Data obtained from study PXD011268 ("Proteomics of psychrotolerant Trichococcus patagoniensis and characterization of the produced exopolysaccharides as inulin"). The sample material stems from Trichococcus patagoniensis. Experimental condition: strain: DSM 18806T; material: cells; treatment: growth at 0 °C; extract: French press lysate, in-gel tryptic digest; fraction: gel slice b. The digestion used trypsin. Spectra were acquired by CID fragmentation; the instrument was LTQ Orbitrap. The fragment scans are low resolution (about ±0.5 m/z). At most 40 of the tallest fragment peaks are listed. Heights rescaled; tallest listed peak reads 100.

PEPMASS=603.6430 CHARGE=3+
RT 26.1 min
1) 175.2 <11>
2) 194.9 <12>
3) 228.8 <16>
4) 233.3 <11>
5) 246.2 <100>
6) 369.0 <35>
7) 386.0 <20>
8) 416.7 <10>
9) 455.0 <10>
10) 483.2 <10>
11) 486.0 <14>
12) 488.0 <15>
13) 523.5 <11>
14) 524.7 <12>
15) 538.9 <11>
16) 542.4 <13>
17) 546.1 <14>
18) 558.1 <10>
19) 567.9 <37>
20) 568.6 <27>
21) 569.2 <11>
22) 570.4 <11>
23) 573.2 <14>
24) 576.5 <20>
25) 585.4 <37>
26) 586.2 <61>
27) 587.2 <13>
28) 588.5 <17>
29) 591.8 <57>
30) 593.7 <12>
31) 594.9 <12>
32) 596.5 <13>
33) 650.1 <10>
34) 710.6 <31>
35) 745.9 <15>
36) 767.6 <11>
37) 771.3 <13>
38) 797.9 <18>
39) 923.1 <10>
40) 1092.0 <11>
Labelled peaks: y1 at 175.2; y7 at 771.3; y8++ at 455.0; y9++ at 483.2; y11++ at 567.9; y14++ at 710.6; y15++ or b15++ at 767.6
Leading candidate: QM[Oxidation]LDLGGLGHSASLHTR
Certainty: 99%
Error: +4.0 ppm
Backbone bonds with an ion: 6 of 16
Species: Trichococcus patagoniensis
Observed mass: 1807.907 Da
Stretches of unproven order: Q1-L3, D4-G6, G7-L8, S11-T16